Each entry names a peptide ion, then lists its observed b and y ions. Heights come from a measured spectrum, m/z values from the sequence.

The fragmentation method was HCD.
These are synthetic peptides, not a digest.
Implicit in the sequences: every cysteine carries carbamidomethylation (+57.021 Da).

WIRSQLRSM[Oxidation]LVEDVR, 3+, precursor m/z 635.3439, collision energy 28
175.119 6 y(1)
274.187 99 y(2)
389.214 1 y(3)
456.272 1 b(3)
470.777 1 b(7) 2+
617.325 2 y(5)
617.335 2 y(10) 2+
671.362 1 b(5)
724.880 1 y(12) 2+
758.409 2 b(12) 2+
815.922 100 b(13) 2+
865.456 2 b(14) 2+

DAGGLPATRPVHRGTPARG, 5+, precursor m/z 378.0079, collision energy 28
187.071 5 b(2)
200.619 1 y(4) 2+
244.093 2 b(3)
301.114 8 b(4)
303.178 1 y(3)
400.230 1 y(4)
401.899 1 y(11) 3+
414.198 1 b(5)
426.233 1 y(8) 2+
435.581 12 y(12) 3+
459.260 36 y(13) 3+
462.585 1 b(14) 3+
491.611 100 y(14) 3+
524.294 3 y(10) 2+
529.306 2 y(15) 3+
548.313 2 y(16) 3+
558.299 1 y(6)
567.320 3 y(17) 3+

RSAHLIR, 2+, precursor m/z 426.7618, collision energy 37
175.119 100 y(1)
226.622 18 b(4) 2+
269.677 10 y(4) 2+
283.164 13 b(5) 2+
401.287 16 y(3)
452.236 49 b(4)
565.320 24 b(5)
609.383 12 y(5)
678.405 10 b(6)
696.415 29 y(6)

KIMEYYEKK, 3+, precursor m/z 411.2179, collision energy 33
147.113 76 y(1)
242.186 13 b(2)
275.208 100 y(2)
284.160 16 y(4) 2+
365.692 9 y(5) 2+
373.227 22 b(3)
404.250 55 y(3)
495.734 5 y(7) 2+
502.269 25 b(4)
567.314 92 y(4)
665.333 14 b(5)
730.377 46 y(5)
859.420 48 y(6)
990.460 22 y(7)

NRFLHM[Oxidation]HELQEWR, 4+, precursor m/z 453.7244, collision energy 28
175.119 16 y(1)
209.614 1 b(3) 2+
271.151 5 b(2)
309.653 2 y(4) 2+
318.157 4 b(7) 3+
334.685 8 b(5) 2+
361.171 16 b(8) 3+
361.198 43 y(2)
366.195 2 y(5) 2+
398.866 13 b(9) 3+
408.203 7 b(6) 2+
418.220 14 b(3)
441.552 15 b(10) 3+
476.732 39 b(7) 2+
484.566 2 b(11) 3+
490.241 73 y(3)
531.304 17 b(4)
541.253 100 b(8) 2+
572.764 7 y(8) 2+
597.795 37 b(9) 2+
618.299 65 y(4)
641.293 5 y(9) 2+
661.825 7 b(10) 2+
668.363 6 b(5)
731.383 10 y(5)
815.398 10 b(6)
860.426 2 y(6)

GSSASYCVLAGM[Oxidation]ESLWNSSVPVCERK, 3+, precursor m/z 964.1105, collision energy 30
145.061 1 b(2)
147.113 1 y(1)
303.130 2 b(4)
303.214 8 y(2)
390.162 6 b(5)
394.708 14 y(6) 2+
432.257 4 y(3)
531.274 2 y(9) 2+
553.225 1 b(6)
592.287 12 y(4)
681.335 2 y(11) 2+
691.356 4 y(5)
781.393 2 y(13) 2+
788.408 100 y(6)
845.914 2 y(14) 2+
887.477 10 y(7)
925.408 2 b(9)
947.943 16 y(16) 2+
974.509 13 y(8)
983.461 21 y(17) 2+
1040.004 18 y(18) 2+
1061.541 15 y(9)
1089.538 11 y(19) 2+
1169.553 13 y(20) 2+
1175.584 18 y(10)
1251.085 8 y(21) 2+
1294.601 7 y(22) 2+
1361.663 15 y(11)
1373.635 2 y(24) 2+
1474.747 2 y(12)
1561.779 4 y(13)